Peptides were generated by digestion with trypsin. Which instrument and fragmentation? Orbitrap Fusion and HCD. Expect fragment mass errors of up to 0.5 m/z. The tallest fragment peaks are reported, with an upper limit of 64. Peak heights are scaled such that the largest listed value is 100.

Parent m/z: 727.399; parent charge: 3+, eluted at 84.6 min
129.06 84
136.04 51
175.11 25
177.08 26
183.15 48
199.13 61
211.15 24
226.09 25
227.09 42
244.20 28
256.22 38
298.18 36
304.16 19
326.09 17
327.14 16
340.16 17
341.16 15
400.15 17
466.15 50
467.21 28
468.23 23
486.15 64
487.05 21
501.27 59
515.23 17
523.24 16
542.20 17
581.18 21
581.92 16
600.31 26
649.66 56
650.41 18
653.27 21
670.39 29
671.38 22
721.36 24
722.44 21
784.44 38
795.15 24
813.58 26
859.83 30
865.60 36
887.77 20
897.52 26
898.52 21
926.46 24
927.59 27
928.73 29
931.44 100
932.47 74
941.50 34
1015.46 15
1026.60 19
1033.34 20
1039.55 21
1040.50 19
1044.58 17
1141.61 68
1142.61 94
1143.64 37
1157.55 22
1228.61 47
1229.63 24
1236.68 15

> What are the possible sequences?
AALASQQQQLPLPLQSLSMR [very high]

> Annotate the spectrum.
y1+ 175.11
b3+ 256.22
b6+ 542.20
b7-NH3+ 653.27
b7+ 670.39
y6+ 721.36
b9+ 926.46
y16++ 927.59
y8+ 931.44
y8+ isotope 932.47
y9-H2O+ 1026.60
b10+ 1039.55
y9+ 1044.58
y10+ 1141.61

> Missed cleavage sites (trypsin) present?
Missed sites: 0.